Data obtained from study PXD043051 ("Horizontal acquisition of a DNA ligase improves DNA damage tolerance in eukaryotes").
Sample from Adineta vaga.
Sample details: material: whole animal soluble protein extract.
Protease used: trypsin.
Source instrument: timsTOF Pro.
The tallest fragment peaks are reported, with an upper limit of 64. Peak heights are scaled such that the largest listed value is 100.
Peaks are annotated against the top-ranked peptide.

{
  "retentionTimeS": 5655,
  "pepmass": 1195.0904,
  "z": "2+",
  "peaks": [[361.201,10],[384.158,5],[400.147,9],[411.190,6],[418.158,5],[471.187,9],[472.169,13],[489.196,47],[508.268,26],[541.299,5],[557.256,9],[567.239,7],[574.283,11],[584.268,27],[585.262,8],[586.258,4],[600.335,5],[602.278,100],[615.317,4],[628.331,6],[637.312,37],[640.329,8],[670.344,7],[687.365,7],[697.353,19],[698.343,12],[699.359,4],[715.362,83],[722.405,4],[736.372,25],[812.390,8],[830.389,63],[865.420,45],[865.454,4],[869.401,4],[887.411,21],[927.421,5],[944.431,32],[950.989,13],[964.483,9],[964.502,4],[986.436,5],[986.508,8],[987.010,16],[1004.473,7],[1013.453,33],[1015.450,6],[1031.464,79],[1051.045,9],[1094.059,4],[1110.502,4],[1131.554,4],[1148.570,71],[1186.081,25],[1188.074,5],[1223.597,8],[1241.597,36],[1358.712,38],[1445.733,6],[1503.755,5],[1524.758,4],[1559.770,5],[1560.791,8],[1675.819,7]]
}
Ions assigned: y2 +WR 361.201, y3 +F 508.268, y4 +E 637.312, y5 +V 736.372, y6 +E 865.420, y7 +V 964.483, y9 +PS 1148.570, y11 +PL 1358.712, y12 +S 1445.733, y14 +GG 1559.770, y17²⁺ +LLD 950.989, y18²⁺ +A 986.508, y20²⁺ +SQ 1094.059, b4 418.158, b5 +A 489.196, b6 +L 602.278, b7 +L 715.362, b8 +D 830.389, b9 +G 887.411, b10 +G 944.431, b11 +S 1031.464, b13 +PL 1241.597, b16 +PSV 1524.758, y9-NH3 1131.554, b4-H2O 400.147, b5-H2O 471.187, b5-NH3 472.169, b6-H2O 584.268, b6-NH3 585.262, b7-H2O 697.353, b7-NH3 698.343, b8-H2O 812.390, b9-H2O 869.401, b10-NH3 927.421, b11-H2O 1013.453, b12-H2O 1110.502, b13-H2O 1223.597, a6 574.283, a7 687.365, precursor-H2O²⁺ 1186.081, y18²⁺+i 987.010
Suggested sequence: DSSQALLDGGSPLPSVEVEFWR (99%)
Mods: none | Elemental formula: C106H161N27O36 | Calculated mass: 2388.1598 Da | Precursor mass error: +2.7 ppm | Bonds covered: 16 of 21 | Order not shown by the fragments: D1-S2, S3-Q4, P12-L13, P14-S15, W21-R22